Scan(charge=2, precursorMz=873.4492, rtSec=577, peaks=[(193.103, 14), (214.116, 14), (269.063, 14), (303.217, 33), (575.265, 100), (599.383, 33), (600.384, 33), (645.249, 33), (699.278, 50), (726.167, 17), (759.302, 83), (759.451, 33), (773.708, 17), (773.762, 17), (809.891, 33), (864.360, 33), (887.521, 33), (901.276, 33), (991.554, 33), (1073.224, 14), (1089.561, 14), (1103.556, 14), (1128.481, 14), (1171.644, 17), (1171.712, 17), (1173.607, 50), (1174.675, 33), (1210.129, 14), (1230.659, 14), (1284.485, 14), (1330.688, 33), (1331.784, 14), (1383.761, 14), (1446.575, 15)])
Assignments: {"y5": 575.27, "y10": 1103.56, "b2": 214.12, "b11": 1171.64}
Proposed peptide: NVSDKVTEAVKPDSEK
Estimated confidence: tentative, 60%
Precursor neutral mass: 1744.884 Da

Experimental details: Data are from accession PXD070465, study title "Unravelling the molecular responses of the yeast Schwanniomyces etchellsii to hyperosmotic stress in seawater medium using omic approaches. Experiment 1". The sample: organism: Schwanniomyces etchellsii; strain: CECT 11406; material: yeast cells. Enzyme used for proteolysis: trypsin. Instrument: TripleTOF 6600+.